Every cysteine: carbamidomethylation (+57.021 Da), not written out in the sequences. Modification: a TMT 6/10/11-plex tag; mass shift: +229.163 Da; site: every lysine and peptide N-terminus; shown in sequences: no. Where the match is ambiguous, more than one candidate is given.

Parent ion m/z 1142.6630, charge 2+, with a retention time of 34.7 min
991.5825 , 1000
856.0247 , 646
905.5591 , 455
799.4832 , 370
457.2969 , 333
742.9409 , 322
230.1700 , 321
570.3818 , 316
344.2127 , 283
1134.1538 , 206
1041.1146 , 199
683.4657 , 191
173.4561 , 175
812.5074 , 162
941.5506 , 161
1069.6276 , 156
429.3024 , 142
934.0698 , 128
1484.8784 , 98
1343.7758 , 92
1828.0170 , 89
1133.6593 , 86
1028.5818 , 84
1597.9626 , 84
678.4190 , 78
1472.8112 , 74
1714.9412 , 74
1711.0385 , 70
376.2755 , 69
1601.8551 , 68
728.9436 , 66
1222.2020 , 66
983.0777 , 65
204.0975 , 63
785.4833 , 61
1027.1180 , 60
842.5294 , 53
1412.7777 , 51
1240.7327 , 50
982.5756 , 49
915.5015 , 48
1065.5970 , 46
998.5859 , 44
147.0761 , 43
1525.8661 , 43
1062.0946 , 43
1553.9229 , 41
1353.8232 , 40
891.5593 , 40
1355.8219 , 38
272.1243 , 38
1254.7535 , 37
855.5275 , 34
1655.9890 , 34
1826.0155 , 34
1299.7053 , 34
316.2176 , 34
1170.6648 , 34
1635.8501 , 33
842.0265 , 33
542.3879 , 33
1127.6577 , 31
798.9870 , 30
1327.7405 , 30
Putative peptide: NIILEEGKEILVGDVGQ, very strong, 99%
Calculated monoisotopic mass: 2283.3092 Da; Explained intensity: 82%; Cleavages seen: 15 of 16; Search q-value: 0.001; Protein: Cofilin-1 (CFL1, P23528); Measured neutral mass: 2283.311 Da; Residues the ladder does not order: G7-K8
Fragment matches: y1 at 147.0761, y2 at 204.0975, y11 at 1343.7758, y12 at 1472.8112, y13 at 1601.8551, y14 at 1714.9412, y15 at 1828.0170, b1 at 344.2127, b2 at 457.2969, b3 at 570.3818, b4 at 683.4657, b5 at 812.5074, b6 at 941.5506, b8 at 1355.8219, b8^2+ at 678.4190, b9 at 1484.8784, b9^2+ at 742.9409, b10 at 1597.9626, b10^2+ at 799.4832, b11 at 1711.0385, b11^2+ at 856.0247, b12^2+ at 905.5591, b13^2+ at 934.0698, b14^2+ at 991.5825, b15^2+ at 1041.1146, b16^2+ at 1069.6276, b14-H2O^2+ at 982.5756, b14-NH3^2+ at 983.0777, a1 at 316.2176, a2 at 429.3024, a3 at 542.3879, p-H2O^2+ at 1133.6593, p-NH3^2+ at 1134.1538, internal-VGD at 272.1243, whole tag at 230.1700

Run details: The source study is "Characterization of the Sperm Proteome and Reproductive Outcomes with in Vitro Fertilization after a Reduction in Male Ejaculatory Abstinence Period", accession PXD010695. The sample was prepared from Homo sapiens. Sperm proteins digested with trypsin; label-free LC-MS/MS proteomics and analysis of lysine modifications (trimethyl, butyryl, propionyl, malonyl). Recorded for this sample: material: sperm from semen; clinical group: normal. Enzymatic digestion was performed using trypsin. Which instrument and fragmentation? Orbitrap Fusion and HCD.